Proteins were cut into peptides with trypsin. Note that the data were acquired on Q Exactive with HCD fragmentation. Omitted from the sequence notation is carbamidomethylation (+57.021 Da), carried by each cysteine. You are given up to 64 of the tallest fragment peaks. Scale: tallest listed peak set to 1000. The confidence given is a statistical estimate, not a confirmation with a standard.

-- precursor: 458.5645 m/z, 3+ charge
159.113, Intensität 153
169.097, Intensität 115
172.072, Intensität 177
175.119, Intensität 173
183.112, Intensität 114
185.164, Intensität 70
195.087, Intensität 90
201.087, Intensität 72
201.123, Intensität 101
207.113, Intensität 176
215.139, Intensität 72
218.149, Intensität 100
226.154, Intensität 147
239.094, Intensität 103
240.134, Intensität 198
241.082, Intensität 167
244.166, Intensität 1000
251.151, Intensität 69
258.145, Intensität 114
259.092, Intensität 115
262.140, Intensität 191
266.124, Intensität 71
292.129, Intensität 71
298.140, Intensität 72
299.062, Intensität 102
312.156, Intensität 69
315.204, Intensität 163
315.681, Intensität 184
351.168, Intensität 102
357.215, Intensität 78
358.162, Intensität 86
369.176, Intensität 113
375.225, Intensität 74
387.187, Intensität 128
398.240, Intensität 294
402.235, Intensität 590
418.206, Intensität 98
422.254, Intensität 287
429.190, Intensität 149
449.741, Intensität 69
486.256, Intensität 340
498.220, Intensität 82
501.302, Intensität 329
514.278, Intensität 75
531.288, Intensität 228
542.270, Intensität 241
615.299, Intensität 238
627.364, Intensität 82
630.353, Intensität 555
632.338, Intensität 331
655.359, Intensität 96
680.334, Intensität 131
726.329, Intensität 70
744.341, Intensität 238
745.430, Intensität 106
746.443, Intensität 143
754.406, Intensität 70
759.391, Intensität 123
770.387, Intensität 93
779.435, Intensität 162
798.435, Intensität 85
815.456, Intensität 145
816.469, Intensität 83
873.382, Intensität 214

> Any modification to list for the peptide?
Negative.

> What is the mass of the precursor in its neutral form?
First m/z − 1.00728, then × 3: 1372.672 Da.

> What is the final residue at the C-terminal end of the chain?
K (lysine).

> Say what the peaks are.
ion	m/z
y2	244.166
y3	315.204
y4	402.235
y5	501.302
y7	759.391
b2	258.145
b3	387.187
b4	486.256
b5	615.299
b6	744.341
b7	873.382
y2-18	226.154
b2-18	240.134
b3-18	369.176
b6-18	726.329
int. AP	169.097
int. EE-18	241.082
int. EE	259.092
int. EEV	358.162

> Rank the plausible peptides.
KEEVEEEVSAPK (prob. 99%)
Another precursor seems to contribute: HGAYLLDK, charge 2, m/z 458.75; its peaks: b2 195.087, y2 262.140, b3 266.124, y3 375.225, b4 429.190, b5 542.270, b6 655.359, b7 770.387, y7 779.435